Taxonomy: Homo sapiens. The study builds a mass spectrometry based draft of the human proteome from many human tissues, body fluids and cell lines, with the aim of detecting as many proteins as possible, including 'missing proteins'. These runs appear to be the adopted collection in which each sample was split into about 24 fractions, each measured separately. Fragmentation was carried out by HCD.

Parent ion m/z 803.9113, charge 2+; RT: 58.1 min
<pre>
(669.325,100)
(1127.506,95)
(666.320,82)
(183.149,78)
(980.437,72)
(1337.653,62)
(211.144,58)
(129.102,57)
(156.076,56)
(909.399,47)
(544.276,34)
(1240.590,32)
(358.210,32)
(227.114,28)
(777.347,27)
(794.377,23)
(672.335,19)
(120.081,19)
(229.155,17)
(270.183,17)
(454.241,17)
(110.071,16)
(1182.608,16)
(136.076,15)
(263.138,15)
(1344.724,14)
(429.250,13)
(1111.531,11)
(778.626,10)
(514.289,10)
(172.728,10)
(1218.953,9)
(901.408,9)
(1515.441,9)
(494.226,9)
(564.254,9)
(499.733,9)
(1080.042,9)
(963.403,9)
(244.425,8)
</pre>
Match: VGIPLFADQPDNIAH
Chance of being right: 0.99
Not ruled out: nothing close
Modifications: none; Elemental formula: C73H111N19O22; Precursor error: -4.4 ppm; Bonds covered: 10 of 14; Species: Homo sapiens; Precursor neutral mass: 1605.808 Da; Order not shown by the fragments: V1-I3, P10-D11, N12-I13
Ion assignments: y1 (156.076), y2 (227.114), y4 (454.241), y6 (666.320), y7 (794.377), y8 (909.399), y9 (980.437), y10 (1127.506), y10++ (564.254), y11 (1240.590), y12 (1337.653), y12++ (669.325), b3 (270.183), y7-NH3 (777.347), y9-NH3 (963.403), a2 (129.102), int. IP-CO (183.149), int. IP (211.144), int. PLF (358.210), int. PLFA (429.250), int. PLFAD (544.276), int. PLFADQ (672.335), imm. H (110.071), imm. F (120.081)